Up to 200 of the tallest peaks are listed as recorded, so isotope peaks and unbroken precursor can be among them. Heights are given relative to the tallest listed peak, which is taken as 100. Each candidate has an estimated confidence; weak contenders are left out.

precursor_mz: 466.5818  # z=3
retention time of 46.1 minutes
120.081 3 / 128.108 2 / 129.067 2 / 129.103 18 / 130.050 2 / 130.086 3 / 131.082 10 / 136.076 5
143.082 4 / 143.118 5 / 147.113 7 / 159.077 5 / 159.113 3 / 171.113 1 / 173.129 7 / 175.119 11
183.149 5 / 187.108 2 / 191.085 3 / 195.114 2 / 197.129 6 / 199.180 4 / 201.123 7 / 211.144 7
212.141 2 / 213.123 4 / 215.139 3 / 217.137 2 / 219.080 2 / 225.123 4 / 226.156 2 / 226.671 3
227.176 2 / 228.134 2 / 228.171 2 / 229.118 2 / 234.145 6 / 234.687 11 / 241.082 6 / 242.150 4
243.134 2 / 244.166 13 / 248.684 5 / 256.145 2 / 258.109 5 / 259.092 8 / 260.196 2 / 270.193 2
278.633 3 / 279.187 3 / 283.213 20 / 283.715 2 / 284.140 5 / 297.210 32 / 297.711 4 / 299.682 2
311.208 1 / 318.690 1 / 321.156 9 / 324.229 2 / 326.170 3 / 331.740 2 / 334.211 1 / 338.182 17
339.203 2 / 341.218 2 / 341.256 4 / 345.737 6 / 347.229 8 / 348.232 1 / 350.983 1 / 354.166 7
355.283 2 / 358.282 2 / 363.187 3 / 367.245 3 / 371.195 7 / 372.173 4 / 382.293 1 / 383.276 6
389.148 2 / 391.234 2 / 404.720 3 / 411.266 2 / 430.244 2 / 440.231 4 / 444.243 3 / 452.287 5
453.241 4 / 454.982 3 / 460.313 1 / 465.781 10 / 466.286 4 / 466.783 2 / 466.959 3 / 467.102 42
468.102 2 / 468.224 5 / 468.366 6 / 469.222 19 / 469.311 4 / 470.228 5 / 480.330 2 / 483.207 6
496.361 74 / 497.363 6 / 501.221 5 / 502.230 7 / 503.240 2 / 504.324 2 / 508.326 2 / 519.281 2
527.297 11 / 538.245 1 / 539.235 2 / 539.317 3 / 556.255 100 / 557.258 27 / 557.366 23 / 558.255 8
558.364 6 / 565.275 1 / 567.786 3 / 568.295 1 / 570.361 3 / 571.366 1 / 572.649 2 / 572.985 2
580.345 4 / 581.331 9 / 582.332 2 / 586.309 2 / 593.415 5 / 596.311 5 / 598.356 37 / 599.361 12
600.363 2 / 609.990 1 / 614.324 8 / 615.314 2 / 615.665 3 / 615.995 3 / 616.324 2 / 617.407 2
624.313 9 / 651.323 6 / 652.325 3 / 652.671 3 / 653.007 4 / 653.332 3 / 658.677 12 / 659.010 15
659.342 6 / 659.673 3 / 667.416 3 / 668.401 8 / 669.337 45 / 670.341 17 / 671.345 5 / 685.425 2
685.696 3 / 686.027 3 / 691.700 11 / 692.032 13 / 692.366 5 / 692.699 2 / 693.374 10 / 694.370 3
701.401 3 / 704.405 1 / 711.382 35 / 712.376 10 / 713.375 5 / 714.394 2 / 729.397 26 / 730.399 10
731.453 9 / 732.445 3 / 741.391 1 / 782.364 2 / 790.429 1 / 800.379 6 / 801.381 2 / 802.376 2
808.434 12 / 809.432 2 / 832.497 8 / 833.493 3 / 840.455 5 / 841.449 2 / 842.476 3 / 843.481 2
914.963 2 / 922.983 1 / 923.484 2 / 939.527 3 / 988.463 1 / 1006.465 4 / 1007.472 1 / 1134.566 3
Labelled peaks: {"175.119": "y1", "338.182": "y2", "469.222": "y3", "556.255": "y4", "278.633": "y4^2", "669.337": "y5", "800.379": "y6", "228.171": "b2", "341.256": "b3", "469.311": "b4", "598.356": "b5", "299.682": "b5^2", "729.397": "b6", "842.476": "b7", "321.156": "y2-17", "538.245": "y4-18", "651.323": "y5-18", "326.170": "y5-18^2", "782.364": "y6-18", "211.144": "b2-17", "324.229": "b3-17", "452.287": "b4-17", "226.156": "b4-18^2", "580.345": "b5-18", "581.331": "b5-17", "711.382": "b6-18", "712.376": "b6-17", "570.361": "a5", "701.401": "a6", "341.218": "int(VLQ)", "371.195": "int(LQE)", "389.148": "int(QEM)", "502.230": "int(LQEM)", "136.076": "imm Y", "470.228": "y3 isotope", "557.258": "y4 isotope", "571.366": "a5 isotope", "582.332": "b5-17 isotope", "599.361": "b5 isotope", "600.363": "b5 2nd isotope", "652.325": "y5-18 isotope", "670.341": "y5 isotope", "671.345": "y5 2nd isotope", "713.375": "b6-17 isotope", "730.399": "b6 isotope", "801.381": "y6 isotope", "843.481": "b7 isotope"}
Best hit: KVLQEMLSMYR (firm, 99%)
Modifications: none | Intensity explained: 39% | Source protein: ADP-ribosylation factor-binding protein GGA2 (GGA2, Q9UJY4) | Protein positions: 243-253 | Taxon: Homo sapiens | Residues the ladder does not order: K1-V2

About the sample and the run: The sample is from Homo sapiens. Fragmentation used: HCD.